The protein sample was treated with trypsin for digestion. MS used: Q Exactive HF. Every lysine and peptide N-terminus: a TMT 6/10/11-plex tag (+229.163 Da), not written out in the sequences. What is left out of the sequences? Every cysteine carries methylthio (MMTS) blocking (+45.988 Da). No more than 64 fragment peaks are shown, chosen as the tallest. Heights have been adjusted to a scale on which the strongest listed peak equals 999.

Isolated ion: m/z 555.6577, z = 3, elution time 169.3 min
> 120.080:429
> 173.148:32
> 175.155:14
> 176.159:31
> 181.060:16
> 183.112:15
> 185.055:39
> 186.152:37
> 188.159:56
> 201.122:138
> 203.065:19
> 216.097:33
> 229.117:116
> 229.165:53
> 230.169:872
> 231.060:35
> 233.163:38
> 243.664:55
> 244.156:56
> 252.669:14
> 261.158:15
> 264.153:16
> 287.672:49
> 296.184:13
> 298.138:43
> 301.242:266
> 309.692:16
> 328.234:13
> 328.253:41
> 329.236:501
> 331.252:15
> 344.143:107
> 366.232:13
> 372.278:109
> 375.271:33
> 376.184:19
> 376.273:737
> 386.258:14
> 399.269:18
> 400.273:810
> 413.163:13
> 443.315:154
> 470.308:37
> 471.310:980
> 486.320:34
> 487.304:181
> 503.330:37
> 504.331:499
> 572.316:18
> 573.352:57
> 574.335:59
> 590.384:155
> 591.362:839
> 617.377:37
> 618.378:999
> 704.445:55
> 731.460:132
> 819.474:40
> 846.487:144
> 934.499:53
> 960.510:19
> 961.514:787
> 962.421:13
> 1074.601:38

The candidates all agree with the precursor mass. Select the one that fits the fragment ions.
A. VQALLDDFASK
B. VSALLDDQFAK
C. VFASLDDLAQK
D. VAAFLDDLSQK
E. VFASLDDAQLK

It's D: VAAFLDDLSQK. Compare the matched b and y ions: 2 for A, 3 for B, 4 for C, 16 for D and 2 for E.

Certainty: 99%
Identified fragments:
120.080  imm F
183.112  internal LS-H2O
201.122  internal LS
203.065  internal DD-CO
216.097  internal SQ
229.117  internal LD
230.169  intact tag
231.060  internal DD
233.163  internal FL-CO
244.156  y2-NH3^2
252.669  y2^2
261.158  internal FL
287.672  y3-NH3^2
296.184  y3^2
301.242  a1
329.236  b1
344.143  internal LDD
372.278  a2
376.184  internal FLD
376.273  y1
400.273  b2
443.315  a3
471.310  b3
486.320  y2-H2O
487.304  y2-NH3
504.331  y2
573.352  y3-H2O
574.335  y3-NH3
590.384  a4
591.362  y3
618.378  b4
704.445  y4
731.460  b5
819.474  y5
846.487  b6
934.499  y6
961.514  b7
1074.601  b8